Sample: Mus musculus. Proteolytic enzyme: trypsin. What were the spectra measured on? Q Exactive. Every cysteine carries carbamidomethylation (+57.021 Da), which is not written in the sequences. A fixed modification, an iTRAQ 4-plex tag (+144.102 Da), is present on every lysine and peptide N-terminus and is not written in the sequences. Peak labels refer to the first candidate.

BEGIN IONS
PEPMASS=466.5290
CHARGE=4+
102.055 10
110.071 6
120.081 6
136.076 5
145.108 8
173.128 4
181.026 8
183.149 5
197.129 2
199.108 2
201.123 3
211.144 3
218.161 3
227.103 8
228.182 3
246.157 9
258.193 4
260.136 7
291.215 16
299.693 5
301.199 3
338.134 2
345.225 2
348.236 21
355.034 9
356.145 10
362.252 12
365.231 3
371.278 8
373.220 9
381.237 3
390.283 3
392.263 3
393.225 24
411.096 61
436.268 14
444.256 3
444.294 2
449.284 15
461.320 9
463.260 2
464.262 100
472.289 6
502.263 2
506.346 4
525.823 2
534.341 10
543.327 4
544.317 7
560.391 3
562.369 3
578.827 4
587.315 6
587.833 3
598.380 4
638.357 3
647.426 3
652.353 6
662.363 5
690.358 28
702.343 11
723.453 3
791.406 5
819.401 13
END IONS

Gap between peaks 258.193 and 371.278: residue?
gap=113.085; residue=leucine or isoleucine (L/I); residue mass=113.084

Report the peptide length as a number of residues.
Peptide length = 14 residues.

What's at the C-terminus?
It is lysine (K).

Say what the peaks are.
464.262  y7-H2O^2
291.215  y1
362.252  y2
102.055  imm E
534.341  b3
461.320  y3
145.108  tag ion
371.278  b2
120.081  imm F
110.071  imm H
136.076  imm Y
299.693  y4^2
598.380  y4
506.346  a3
258.193  b1
647.426  b4
444.294  y3-NH3
345.225  y2-NH3

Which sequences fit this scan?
{"IIYIATVEAFHVAK": "99%"}